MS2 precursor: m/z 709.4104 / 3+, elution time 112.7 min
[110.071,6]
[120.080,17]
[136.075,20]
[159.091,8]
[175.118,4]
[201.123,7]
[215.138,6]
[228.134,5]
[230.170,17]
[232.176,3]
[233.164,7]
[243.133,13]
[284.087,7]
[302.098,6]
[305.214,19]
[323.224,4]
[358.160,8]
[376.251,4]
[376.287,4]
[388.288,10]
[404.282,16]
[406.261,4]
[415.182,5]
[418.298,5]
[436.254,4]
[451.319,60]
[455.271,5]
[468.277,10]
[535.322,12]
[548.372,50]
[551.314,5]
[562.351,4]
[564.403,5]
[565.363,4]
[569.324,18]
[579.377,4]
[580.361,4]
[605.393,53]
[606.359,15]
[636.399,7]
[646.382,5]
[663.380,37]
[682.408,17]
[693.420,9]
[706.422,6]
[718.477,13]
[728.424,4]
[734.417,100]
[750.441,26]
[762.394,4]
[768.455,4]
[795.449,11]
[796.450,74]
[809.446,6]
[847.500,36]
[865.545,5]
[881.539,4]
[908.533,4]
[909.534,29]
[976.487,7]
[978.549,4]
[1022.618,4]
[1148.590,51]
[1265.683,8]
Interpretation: [+304.2071]-VMAGALEGDLFIGPK[+304.2071]
Conf.: 0.60
Alternative assignments: [+304.2071]-VMAGALEGDIFIGPK[+304.2071] 0.40
Labelled peaks, assuming the first:
451.319 y1
548.372 y2
605.393 y3
718.477 y4
865.545 y5
796.450 y13^2
404.282 b1
535.322 b2
606.359 b3
663.380 b4
734.417 b5
847.500 b6
1148.590 b9
376.287 a1
706.422 a5
215.138 internal-LE-CO
243.133 internal-LE
284.087 internal-EGD-H2O
302.098 internal-EGD
415.182 internal-LEGD
120.080 immonium F
305.214 intact tag
Probable second peptide in the scan: [+304.2071]-YTLNILEDIGGGQK[+304.2071] (3+, m/z 710.41): b2 569.324, y2 579.377, y3 636.399, b3 682.408, y4 693.420, y5 750.441, b5 909.534, y7 978.549, b6 1022.618

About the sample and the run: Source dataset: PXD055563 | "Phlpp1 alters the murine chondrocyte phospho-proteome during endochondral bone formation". In terms of species, the sample is from Mus musculus. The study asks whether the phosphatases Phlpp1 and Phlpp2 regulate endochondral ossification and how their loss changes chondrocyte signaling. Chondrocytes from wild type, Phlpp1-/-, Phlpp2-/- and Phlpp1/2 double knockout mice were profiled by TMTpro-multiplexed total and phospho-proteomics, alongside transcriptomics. enzyme=trypsin. Data acquired on Orbitrap Fusion Lumos.